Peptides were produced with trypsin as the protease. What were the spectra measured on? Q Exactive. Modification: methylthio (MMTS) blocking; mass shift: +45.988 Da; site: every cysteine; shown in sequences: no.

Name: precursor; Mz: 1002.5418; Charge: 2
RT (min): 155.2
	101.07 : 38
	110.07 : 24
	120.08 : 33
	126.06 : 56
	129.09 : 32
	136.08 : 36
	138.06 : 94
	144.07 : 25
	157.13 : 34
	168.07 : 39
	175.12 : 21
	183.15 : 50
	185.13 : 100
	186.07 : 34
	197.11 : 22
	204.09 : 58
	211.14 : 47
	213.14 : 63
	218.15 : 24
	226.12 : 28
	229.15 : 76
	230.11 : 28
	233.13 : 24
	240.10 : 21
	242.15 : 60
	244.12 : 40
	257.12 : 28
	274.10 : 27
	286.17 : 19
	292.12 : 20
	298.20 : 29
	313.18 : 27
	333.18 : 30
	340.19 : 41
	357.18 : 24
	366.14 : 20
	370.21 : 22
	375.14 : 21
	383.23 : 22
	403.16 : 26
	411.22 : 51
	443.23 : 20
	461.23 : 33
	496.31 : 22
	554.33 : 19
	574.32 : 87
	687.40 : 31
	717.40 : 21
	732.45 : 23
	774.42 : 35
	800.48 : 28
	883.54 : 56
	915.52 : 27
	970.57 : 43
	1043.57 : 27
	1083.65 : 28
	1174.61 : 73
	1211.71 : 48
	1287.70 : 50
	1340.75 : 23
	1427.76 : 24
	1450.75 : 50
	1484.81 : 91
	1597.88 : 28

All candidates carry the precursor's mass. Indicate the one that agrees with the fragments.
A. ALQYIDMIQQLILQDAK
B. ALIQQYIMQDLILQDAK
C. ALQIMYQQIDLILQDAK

Final answer: B, ALIQQYIMQDLILQDAK. Matched b and y ions by option: 7 for A, 13 for B and 8 for C.

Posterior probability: 85%
Also possible: ALLQQYIMQDLILQDAK, 10%
Fragment assignments, taking the likeliest candidate: [(574.32, "y5"), (1174.61, "y10"), (1287.70, "y11"), (1450.75, "y12"), (101.07, "Imm-Q"), (136.08, "Imm-Y"), (157.13, "a2"), (461.23, "y4"), (687.40, "y6"), (333.18, "y3"), (800.48, "y7"), (915.52, "y8"), (1043.57, "y9"), (357.18, "internal QDL"), (218.15, "y2"), (370.21, "internal IQQ"), (717.40, "b6"), (554.33, "b5")]